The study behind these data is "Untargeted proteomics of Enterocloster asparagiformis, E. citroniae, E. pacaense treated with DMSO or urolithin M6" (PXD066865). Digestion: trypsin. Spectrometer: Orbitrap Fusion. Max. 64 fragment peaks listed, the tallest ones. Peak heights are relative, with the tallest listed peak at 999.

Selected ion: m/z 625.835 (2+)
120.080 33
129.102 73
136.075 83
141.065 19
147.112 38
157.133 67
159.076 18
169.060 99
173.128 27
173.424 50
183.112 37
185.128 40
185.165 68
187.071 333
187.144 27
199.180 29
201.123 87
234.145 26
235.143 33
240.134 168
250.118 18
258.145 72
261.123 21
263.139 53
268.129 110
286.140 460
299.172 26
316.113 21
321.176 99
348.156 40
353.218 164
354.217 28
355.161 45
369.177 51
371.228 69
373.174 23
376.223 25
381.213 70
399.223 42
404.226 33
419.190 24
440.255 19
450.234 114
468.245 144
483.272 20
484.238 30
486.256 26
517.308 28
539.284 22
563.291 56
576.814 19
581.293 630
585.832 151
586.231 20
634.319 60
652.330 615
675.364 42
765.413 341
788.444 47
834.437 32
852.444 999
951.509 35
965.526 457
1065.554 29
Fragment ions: y1 +K = 147.11, y2 +S = 234.15, y3 +S = 321.18, y4 +Y = 484.24, y5 +P = 581.29, y6 +A = 652.33, y7 +I = 765.41, y8 +S = 852.44, y9 +I = 965.53, y9(2+) = 483.27, b2 +EG = 187.07, b3 +V = 286.14, b4 +I = 399.22, b5 +S = 486.26, y1-H2O = 129.10, y6-H2O = 634.32, y8-H2O = 834.44, b2-H2O = 169.06, b3-H2O = 268.13, b4-H2O = 381.21, b5-H2O = 468.25, a2 = 159.08, a3 = 258.15, a4 = 371.23, internal-IA-CO = 157.13, internal-IS-CO = 173.13, internal-IS-H2O = 183.11, internal-IA = 185.13, internal-IS = 201.12, internal-PY = 261.12, internal-PYS = 348.16, internal-APYS = 419.19, immonium Y = 136.08
Match: EGVISIAPYSSK (99%)
Modifications: none; Explained intensity: 78%; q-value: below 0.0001; Measured neutral mass: 1249.655 Da; Order not fixed by the main ion series: E1-G2